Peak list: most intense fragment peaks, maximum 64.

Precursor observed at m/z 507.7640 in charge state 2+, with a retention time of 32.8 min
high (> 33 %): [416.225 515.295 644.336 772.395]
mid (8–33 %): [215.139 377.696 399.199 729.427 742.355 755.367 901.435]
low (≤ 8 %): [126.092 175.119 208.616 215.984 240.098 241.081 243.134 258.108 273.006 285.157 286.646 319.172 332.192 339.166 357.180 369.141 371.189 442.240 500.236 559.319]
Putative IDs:
1. LEQEVPGSR | 0.99
Modified residues: none | Bonds covered: 7 of 8 | Precursor neutral mass: 1013.513 Da | Residues whose order the peaks leave open: G7-S8
Annotated peaks:
ion	m/z
y1 +R	175.119
y3 +GS	319.172
y4 +P	416.225
y4 2+	208.616
y5 +V	515.295
y6 +E	644.336
y7 +Q	772.395
y8 +E	901.435
b2 +LE	243.134
b3 +Q	371.189
b4 +E	500.236
y4-NH3	399.199
y7-NH3	755.367
y7-H2O 2+	377.696
a2	215.139
int(EQ-H2O)	240.098
int(EQ)	258.108
int(QEV-H2O)	339.166
int(QEV)	357.180

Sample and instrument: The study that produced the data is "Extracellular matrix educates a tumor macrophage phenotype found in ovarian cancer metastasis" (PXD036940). The sample analysed here came from Homo sapiens. Decellularized tissue sections; ECM enriched, solubilized in 8 M urea, reduced, alkylated, Lys-C and trypsin digested; label-free nanoUPLC-MS/MS (Orbitrap), Mascot search. Recorded for this sample: clinical group: ovarian cancer metastasis; extract: ECM enrichment, urea solubilization, trypsin digest. Proteolytic enzyme: trypsin. Instrument: Q Exactive.